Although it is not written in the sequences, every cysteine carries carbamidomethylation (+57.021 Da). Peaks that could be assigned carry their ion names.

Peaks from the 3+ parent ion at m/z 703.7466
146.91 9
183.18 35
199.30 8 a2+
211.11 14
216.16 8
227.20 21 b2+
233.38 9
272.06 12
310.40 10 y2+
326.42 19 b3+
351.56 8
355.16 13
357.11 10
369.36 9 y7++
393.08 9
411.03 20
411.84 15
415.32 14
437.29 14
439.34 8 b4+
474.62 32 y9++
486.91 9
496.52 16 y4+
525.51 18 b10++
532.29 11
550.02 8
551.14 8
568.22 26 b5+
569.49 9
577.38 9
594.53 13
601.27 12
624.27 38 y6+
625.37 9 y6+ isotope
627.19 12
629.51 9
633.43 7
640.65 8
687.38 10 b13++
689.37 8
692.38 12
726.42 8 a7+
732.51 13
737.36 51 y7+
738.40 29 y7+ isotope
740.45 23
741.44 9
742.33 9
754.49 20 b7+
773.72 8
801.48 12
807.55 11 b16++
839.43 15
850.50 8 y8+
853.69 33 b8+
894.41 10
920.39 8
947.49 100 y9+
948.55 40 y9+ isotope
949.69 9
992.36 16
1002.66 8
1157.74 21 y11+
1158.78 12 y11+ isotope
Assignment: ILVIEEGVVPIPIIGADAYK [99%]
Calculated mass: 2108.2133 Da; Error: +2.2 ppm; Backbone bonds with an ion: 14 of 19; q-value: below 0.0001; Precursor neutral mass: 2108.218 Da; Order not fixed by the main ion series: E6-G7, G15-A16, D17-A18, Y19-K20

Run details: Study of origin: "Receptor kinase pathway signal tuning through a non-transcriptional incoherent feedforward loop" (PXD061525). Sample: Arabidopsis thaliana. Recorded for this sample: treatment: CLE45 peptide; material: roots; dose: 20 nM; time: 3 h treatment; extract: anti-GFP immunoprecipitate, gel lane 15-250 kDa. Digestion protease: trypsin. The mass spectrometer used for acquisition was Orbitrap Fusion. Fragment masses are of low resolution, good to about 0.5 m/z.